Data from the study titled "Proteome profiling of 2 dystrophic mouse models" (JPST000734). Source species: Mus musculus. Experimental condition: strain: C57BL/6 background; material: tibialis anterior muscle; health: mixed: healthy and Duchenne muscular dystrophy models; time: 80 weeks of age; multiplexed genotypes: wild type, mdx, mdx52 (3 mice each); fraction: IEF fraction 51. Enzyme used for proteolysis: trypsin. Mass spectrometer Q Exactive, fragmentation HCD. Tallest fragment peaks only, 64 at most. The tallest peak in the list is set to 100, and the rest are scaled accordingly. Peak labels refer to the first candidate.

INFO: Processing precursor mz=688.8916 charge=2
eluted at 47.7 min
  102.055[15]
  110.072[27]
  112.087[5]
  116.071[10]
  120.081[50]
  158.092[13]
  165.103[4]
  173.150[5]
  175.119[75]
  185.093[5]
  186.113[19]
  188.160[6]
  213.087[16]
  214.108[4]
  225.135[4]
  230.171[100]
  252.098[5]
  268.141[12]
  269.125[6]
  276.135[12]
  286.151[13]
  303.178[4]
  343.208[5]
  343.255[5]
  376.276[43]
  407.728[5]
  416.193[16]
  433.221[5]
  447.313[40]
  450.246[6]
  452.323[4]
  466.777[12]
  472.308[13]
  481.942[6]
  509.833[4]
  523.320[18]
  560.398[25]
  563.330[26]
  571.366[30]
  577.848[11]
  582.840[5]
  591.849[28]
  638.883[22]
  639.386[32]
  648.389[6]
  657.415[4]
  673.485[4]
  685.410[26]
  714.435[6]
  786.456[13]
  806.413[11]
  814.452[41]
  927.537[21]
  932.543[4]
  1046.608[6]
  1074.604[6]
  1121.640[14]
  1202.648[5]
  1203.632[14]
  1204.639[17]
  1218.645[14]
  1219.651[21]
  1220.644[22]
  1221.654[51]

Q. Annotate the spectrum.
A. y1 (175.119), y2 (303.178), y3 (450.246), y4 (563.330), y6 (806.413), b1 (343.255), b2 (571.366), b3 (685.410), b4 (814.452), b4++ (407.728), b5 (927.537), b6 (1074.604), y1-NH3 (158.092), y2-NH3 (286.151), y3-NH3 (433.221), a3 (657.415), a4 (786.456), a6 (1046.608), immonium E (102.055), immonium R-NH3 (112.087), immonium F (120.081), whole tag (230.171)

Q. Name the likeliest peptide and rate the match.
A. [TMT6plex]-LK[Succinyl]NELFQR
ID confidence: highly likely, 90%

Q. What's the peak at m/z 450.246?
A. The ion y3 accounts for m/z 450.246: the last 3 residues (FQR), charge 1+.

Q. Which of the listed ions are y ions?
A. y1, y2, y3, y4 and y6.

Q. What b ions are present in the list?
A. b1, b2, b3, b4, b5 and b6.